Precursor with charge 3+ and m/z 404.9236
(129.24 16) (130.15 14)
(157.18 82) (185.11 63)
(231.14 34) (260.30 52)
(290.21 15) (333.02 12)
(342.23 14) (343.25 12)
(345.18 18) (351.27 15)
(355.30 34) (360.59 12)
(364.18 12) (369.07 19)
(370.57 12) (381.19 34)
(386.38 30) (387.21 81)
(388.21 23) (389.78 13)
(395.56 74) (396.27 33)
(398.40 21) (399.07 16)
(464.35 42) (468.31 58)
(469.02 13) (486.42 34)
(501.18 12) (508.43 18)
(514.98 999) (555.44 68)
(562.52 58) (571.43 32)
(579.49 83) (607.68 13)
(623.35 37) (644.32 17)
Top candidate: AITIISKPELK (prob. 99%)
Modifications: none; Error: +0.0 ppm; Share of listed intensity explained: 57%; Bonds covered: 4 of 10; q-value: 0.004; Observed mass: 1211.749 Da; Order taken from the database: A1-I2, I4-K7, P8-E9, L10-K11
Peak annotations:
| m/z | ion |
|---|---|
| 260.30 | y2 +LK |
| 486.42 | y4 +PE |
| 464.35 | y8^2 |
| 514.98 | y9^2 +T |
| 185.11 | b2 +AI |
| 157.18 | a2 |

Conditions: Derived from Methanomassiliicoccus luminyensis B10. The study compares the proteome of the hydrogen-dependent methylotrophic methanogen Methanomassiliicoccus luminyensis grown on different methyl substrates (methanol, methanol plus acetate, methanol plus trimethylamine, trimethylamine alone) in triplicate cultures. It examines methyltransferases, energy conservation complexes and pyrrolysine utilization, including amber codon readthrough. Sample conditions: strain: B10 (DSM 25720); material: cell pellet; medium: Mpt1 medium with 16.7 mM trimethylamine; setting: anoxic batch culture, H2/CO2 80:20, 37 °C, dark; time: early exponential growth phase; extract: whole-cell protein, SDS-PAGE in-gel digest. Protein digestion was performed with trypsin. The instrument was LTQ Orbitrap, and the fragmentation method was CID. Fragments were measured at unit resolution, so match them within 0.5 m/z.